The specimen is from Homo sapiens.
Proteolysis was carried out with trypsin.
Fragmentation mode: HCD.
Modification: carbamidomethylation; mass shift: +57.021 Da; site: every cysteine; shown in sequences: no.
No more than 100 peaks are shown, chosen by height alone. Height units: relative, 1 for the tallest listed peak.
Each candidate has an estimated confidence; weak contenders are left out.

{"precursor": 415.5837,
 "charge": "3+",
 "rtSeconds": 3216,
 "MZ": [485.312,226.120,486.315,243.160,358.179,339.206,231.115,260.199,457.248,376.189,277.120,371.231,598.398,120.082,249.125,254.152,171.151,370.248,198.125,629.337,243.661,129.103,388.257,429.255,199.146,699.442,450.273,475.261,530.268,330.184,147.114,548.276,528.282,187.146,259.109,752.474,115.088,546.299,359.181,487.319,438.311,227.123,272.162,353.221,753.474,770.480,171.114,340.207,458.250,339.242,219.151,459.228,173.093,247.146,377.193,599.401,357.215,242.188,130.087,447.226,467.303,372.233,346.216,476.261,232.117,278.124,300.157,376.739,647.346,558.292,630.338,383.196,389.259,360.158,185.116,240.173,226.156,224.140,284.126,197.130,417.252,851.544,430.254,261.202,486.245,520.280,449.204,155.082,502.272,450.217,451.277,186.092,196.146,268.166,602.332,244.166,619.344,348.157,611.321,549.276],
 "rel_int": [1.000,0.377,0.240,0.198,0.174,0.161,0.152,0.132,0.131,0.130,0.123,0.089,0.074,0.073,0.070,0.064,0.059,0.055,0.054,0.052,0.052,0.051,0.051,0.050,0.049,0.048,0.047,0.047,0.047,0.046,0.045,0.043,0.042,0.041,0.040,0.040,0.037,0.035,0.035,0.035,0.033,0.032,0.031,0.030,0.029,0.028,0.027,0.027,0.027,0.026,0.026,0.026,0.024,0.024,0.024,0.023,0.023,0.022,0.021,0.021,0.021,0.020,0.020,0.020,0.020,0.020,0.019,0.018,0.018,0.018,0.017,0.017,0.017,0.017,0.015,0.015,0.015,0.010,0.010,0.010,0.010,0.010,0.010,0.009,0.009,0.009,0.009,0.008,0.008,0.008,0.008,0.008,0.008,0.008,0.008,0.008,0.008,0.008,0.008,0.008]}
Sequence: EFVVATLPQLK
Match confidence: near certain, 99%
Mass error: +9.3 ppm; Matched intensity: 83%; Protein: Dynein axonemal assembly factor 11 (DNAAF11, Q86X45); Residues: 133-143; Taxon: Homo sapiens
Assignments:
F immonium 120.082
y1-H2O 129.103
y1-NH3 130.087
y1 147.114
internal-AT-H2O 155.082
internal-VA 171.114
internal-VV-CO 171.151
internal-AT 173.093
internal-PQ-CO 198.125
internal-VV 199.146
internal-FV-CO 219.151
internal-PQ 226.120
internal-PQ 13C 227.123
y2-H2O 242.188
y4^2+ 243.160
y4^2+ 13C 243.661
y4^2+ 13C2 244.166
internal-FV 247.146
a2 249.125
internal-VAT-H2O 254.152
b2-H2O 259.109
y2 260.199
y2 13C 261.202
internal-VAT 272.162
b2 277.120
b2 13C 278.124
internal-LPQ 339.206
internal-LPQ 13C 340.207
internal-FVV 346.216
b3-H2O 358.179
b3-H2O 13C 359.181
y3-H2O 370.248
y3-NH3 371.231
y3-NH3 13C 372.233
b3 376.189
y7-H2O^2+ 376.739
b3 13C 377.193
y3 388.257
y3 13C 389.259
internal-FVVA 417.252
b4-H2O 457.248
b4-H2O 13C 458.250
y4-H2O 467.303
b4 475.261
b4 13C 476.261
y4 485.312
y4 13C 486.315
y4 13C2 487.319
b5-H2O 528.282
b5 546.299
y5 598.398
y5 13C 599.401
b6-H2O 629.337
b6-H2O 13C 630.338
b6 647.346
y6 699.442
y7-H2O 752.474
y7-H2O 13C 753.474
y7 770.480
y8-H2O 851.544